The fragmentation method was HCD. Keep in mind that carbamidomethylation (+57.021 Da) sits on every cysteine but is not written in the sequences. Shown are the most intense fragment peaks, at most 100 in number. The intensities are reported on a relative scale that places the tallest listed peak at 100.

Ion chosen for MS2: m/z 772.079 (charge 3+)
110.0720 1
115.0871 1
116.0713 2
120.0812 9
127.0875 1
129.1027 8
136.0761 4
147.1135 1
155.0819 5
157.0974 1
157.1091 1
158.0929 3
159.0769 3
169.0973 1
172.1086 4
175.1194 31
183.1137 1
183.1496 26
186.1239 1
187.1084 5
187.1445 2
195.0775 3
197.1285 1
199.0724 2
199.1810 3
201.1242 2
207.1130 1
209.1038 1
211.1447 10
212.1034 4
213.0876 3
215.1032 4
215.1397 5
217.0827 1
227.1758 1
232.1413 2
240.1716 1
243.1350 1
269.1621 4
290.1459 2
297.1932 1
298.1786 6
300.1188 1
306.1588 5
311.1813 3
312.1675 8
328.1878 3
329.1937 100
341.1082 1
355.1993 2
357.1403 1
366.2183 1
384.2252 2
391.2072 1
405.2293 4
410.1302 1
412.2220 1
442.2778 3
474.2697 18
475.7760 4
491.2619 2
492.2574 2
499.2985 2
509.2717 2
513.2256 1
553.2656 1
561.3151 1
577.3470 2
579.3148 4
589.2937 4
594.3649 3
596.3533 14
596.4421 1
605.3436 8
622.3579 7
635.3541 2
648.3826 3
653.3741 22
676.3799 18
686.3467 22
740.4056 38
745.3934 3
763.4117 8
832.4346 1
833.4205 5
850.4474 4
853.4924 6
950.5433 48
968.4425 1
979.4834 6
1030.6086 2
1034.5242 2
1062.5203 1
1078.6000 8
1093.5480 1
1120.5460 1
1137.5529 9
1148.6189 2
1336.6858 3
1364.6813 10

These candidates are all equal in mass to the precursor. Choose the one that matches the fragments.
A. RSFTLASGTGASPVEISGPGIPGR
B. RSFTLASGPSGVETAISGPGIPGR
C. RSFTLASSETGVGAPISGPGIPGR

Answer: C

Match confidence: 99%
Annotated peaks: 120.0812 [immonium F], 127.0875 [internal GP-CO], 129.1027 [internal GV-CO], 155.0819 [internal GP], 157.0974 [internal GV], 157.1091 [y1-H2O], 158.0929 [y1-NH3], 159.0769 [internal AS], 169.0973 [internal AP], 175.1194 [y1], 183.1137 [internal IS-H2O], 183.1496 [internal PI-CO], 187.1445 [internal TL-CO], 197.1285 [internal TL-H2O], 199.0724 [internal SE-H2O], 201.1242 [internal IS], 211.1447 [internal PI], 212.1034 [internal GPG], 215.1397 [internal TL], 217.0827 [internal SE], 232.1413 [y2], 298.1786 [internal PIS], 311.1813 [y3-H2O], 312.1675 [y3-NH3], 329.1937 [y3], 355.1993 [internal PISG], 391.2072 [b3], 442.2778 [y4], 475.7760 [y10^2+], 492.2574 [b4], 499.2985 [y5], 509.2717 [internal PISGPG], 577.3470 [a5], 596.3533 [y6], 605.3436 [b5], 648.3826 [a6], 653.3741 [y7], 676.3799 [b6], 740.4056 [y8], 745.3934 [b7-H2O], 763.4117 [b7], 832.4346 [b8-H2O], 833.4205 [b8-NH3], 850.4474 [b8], 853.4924 [y9], 950.5433 [y10], 979.4834 [b9], 1062.5203 [b10-H2O], 1078.6000 [y12], 1137.5529 [b11], 1336.6858 [a14], 1364.6813 [b14]